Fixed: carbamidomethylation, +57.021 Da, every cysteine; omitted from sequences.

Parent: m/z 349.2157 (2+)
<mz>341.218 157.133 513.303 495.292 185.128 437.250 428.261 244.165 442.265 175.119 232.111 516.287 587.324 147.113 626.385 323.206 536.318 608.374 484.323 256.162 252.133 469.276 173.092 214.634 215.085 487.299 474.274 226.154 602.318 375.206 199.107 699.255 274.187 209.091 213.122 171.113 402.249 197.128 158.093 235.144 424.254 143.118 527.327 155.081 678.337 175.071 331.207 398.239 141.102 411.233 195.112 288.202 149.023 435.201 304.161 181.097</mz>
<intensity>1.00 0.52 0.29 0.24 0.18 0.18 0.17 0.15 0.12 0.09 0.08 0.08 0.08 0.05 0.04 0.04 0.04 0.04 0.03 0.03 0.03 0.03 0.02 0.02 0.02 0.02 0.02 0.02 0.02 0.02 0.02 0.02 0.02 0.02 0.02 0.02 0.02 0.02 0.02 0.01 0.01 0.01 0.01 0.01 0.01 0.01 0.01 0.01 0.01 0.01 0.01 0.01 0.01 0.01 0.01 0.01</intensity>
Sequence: ALATPPK - 99%
Mass error: -0.3 ppm
Explained intensity: 70%
Bonds covered: 6 of 6
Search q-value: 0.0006
Protein's organism: Homo sapiens
Precursor neutral mass: 696.417 Da
Ions assigned:
m/z 341.218: y3
m/z 157.133: a2
m/z 513.303: y5
m/z 495.292: y5-H2O
m/z 185.128: b2
m/z 244.165: y2
m/z 442.265: y4
m/z 147.113: y1
m/z 626.385: y6
m/z 323.206: y3-H2O
m/z 608.374: y6-H2O
m/z 256.162: b3
m/z 173.092: internal-AT
m/z 226.154: y2-H2O
m/z 199.107: internal-TP
m/z 213.122: y4-NH3^2+
m/z 171.113: internal-TP-CO
m/z 424.254: y4-H2O
m/z 155.081: internal-AT-H2O
m/z 195.112: internal-PP
m/z 181.097: internal-TP-H2O

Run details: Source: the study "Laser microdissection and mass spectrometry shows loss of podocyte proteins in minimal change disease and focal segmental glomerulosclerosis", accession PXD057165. Sample origin: Homo sapiens. Digestion: trypsin. The experiment used Q Exactive as its mass spectrometer.